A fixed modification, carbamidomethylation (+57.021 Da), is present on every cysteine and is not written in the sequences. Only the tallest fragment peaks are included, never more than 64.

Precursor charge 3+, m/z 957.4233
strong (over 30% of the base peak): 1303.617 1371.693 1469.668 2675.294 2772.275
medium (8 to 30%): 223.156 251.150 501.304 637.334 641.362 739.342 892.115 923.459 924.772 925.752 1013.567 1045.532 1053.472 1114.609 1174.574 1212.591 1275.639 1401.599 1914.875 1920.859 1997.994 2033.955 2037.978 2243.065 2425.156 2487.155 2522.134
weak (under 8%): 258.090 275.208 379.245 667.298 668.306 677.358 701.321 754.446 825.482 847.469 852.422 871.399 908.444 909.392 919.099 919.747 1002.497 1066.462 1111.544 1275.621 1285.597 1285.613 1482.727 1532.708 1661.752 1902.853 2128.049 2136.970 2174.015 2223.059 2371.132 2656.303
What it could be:
1. HIKEEPLS[+79.9663]EEEPCTSTAIAS[+79.9663]PEKK (very strong, 99%)
Modified residues: phosphorylation on S8 and phosphorylation on S20 | Elemental formula: C115H190N30O49P2S | Calculated mass: 2869.2494 Da | Matched intensity: 59% | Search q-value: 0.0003 | Protein match: Nucleolar protein 58 (NOP58, Q9Y2X3) | Taxon: Homo sapiens | Observed mass: 2869.248 Da | Order not shown by the fragments: H1-I2, P6-L7, S8-E11, P12-C13, S15-T16, P21-E22
Fragment ions: y2 275.208 | y4 501.304 | y5 668.306 | y6 739.342 | y7 852.422 | y8 923.459 | y10 1111.544 | y11 1212.591 | y13 1469.668 | b2 251.150 | b3 379.245 | b5 637.334 | b7 847.469 | b11 1401.599 | b18^2 1066.462 | y6-H3PO4 641.362 | y7-H3PO4 754.446 | y8-H3PO4 825.482 | y10-H3PO4 1013.567 | y11-H3PO4 1114.609 | y13-H3PO4 1371.693 | y22-H3PO4 2522.134 | b9-H3PO4 1045.532 | b10-H3PO4 1174.574 | b11-H3PO4 1303.617 | b14-H3PO4 1661.752 | b17-H3PO4 1920.859 | b18-H3PO4 2033.955 | a2 223.156 | parent-H3PO4^3 924.772 | int PC 258.090

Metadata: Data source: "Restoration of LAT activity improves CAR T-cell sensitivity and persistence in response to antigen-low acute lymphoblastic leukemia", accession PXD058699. The sample under study is from Homo sapiens. Digestion protease: trypsin. Spectra from Q Exactive HF-X. The software merged each recognised isotope cluster into one peak at charge 1.